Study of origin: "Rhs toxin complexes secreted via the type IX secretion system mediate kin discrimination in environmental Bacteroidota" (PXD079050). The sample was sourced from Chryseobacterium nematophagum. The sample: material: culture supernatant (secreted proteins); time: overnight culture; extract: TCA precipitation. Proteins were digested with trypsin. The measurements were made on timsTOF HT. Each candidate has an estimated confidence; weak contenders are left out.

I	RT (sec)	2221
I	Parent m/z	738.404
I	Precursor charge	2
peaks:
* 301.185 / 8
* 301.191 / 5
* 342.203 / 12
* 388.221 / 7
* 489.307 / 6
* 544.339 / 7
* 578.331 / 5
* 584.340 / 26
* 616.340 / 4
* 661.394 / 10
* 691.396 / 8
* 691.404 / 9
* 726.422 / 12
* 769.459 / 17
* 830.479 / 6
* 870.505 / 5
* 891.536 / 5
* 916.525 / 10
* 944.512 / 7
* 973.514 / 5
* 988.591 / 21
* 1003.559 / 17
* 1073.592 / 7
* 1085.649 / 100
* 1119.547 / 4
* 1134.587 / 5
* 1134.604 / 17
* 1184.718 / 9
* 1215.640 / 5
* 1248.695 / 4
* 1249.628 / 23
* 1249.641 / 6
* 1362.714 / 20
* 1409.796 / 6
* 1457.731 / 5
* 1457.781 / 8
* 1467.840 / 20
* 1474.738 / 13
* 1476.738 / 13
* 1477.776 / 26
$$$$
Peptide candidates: {"ILN[Deamidated]MSFGKPVSPGK": 0.99}
Elemental formula: C67H110N16O19S
Precursor neutral mass: 1474.793 Da
Assignments: 301.185 (y3), 342.203 (b3), 388.221 (y4), 584.340 (y6), 769.459 (y8), 916.525 (y9), 1003.559 (y10), 1134.604 (y11), 1249.628 (y12), 1362.714 (y13)